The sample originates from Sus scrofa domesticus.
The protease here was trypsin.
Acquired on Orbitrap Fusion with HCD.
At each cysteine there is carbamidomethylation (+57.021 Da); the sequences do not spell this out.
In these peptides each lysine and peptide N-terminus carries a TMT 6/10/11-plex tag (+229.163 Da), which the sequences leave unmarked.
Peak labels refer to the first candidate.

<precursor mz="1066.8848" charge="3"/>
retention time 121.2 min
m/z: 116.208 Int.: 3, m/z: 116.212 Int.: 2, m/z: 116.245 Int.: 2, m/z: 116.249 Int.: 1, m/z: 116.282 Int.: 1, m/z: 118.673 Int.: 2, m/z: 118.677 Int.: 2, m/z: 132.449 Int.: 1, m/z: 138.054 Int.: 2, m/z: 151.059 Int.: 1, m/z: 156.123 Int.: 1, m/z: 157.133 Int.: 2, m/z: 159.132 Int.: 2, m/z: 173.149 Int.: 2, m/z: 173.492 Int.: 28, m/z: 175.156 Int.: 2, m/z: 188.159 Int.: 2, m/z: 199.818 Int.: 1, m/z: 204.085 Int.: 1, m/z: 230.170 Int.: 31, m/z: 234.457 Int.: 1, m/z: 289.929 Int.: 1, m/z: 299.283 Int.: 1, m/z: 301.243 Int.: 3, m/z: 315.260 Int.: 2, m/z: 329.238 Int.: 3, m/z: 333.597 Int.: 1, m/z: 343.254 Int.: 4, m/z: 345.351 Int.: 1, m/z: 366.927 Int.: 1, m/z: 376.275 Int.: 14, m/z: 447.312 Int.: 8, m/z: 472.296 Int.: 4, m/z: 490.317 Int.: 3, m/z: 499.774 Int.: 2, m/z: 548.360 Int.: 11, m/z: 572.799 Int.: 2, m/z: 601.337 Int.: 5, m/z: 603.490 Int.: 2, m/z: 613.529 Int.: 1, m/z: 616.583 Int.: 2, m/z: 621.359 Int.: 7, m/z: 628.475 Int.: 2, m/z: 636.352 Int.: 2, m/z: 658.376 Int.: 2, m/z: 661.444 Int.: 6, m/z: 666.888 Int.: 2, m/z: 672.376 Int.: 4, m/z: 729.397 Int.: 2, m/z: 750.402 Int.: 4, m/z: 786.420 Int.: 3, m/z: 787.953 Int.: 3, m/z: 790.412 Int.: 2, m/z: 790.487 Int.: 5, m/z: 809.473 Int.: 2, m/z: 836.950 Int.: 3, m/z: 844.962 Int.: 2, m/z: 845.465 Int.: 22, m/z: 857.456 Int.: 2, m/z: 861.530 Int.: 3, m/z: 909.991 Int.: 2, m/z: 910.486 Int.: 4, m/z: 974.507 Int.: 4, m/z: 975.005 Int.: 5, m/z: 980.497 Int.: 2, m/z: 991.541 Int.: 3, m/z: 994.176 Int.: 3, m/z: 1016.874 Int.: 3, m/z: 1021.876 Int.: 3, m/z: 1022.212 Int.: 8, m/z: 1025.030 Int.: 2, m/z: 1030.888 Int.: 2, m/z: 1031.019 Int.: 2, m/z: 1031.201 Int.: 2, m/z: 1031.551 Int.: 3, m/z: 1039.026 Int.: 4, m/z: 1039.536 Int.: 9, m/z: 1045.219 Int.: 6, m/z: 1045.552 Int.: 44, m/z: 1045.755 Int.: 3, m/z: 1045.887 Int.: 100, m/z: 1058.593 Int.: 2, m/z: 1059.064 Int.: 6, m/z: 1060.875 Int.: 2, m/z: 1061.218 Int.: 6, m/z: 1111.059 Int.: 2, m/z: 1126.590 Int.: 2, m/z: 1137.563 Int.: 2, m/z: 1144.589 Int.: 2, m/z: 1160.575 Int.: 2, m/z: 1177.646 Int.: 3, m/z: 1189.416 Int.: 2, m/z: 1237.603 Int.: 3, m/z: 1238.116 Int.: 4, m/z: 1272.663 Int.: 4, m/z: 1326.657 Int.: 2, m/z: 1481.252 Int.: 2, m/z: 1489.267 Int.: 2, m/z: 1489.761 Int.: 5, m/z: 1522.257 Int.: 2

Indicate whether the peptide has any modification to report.
Yes, modified as follows: oxidation on M14.

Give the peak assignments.
376.275  y_1+ +K
447.312  y_2+ +A
548.360  y_3+ +T
661.444  y_4+ +L
790.487  y_5+ +E
861.530  y_6+ +A
329.238  b_1+ +V
666.888  b_7++
787.953  b_9++ +LE
845.465  b_10++ +D
909.991  b_11++ +E
974.507  b_12++ +E
1039.026  b_13++ +E
658.376  b_7-NH3++
836.950  b_10-NH3++
301.243  a_1+
1045.552  precursor-CH4SO+++
1060.875  precursor-H2O+++
1061.218  precursor-NH3+++
230.170  cleaved tag
910.486  b_11++ isotope
975.005  b_12++ isotope
1039.536  b_13++ isotope
1045.887  precursor-CH4SO+++ isotope

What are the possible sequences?
VKEMTERLEDEEEM[Oxidation]NAELTAK [near certain, 99%]

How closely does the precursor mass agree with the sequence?
The error is -2.5 ppm, given a calculated m/z of 1066.8874.